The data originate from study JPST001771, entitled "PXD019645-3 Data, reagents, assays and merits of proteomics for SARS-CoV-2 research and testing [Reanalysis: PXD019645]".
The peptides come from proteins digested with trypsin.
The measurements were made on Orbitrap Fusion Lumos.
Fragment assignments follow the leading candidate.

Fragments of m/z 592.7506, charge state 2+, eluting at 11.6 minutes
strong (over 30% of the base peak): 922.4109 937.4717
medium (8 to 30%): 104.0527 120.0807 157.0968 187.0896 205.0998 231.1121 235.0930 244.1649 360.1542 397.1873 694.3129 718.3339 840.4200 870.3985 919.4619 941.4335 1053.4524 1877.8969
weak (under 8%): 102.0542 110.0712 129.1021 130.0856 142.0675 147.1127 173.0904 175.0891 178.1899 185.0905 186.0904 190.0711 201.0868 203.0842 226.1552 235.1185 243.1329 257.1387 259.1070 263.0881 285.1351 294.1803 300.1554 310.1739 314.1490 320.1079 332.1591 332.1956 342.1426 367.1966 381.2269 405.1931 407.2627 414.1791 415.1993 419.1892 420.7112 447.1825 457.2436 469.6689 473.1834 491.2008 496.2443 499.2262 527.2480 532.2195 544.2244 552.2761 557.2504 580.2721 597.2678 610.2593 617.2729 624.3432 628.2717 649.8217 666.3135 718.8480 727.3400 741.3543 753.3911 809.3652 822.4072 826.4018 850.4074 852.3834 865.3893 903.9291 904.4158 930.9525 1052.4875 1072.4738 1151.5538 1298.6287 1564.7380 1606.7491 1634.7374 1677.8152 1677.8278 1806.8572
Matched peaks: 104.0527 (imm M); 120.0807 (imm F); 129.1021 (y1-H2O); 130.0856 (y1-NH3); 147.1127 (y1); 235.0930 (a2); 263.0881 (b2); 310.1739 (y2); 320.1079 (b3); 457.2436 (y3); 617.2729 (y4); 865.3893 (y6); 922.4109 (y7); 1053.4524 (y8)
Best match: MMGFTC(cam)FYK [0.99]
Elemental formula: C54H77N11O13S3
Matched intensity: 26%
Bond coverage: 7 of 8
Order taken from the database: F4-T5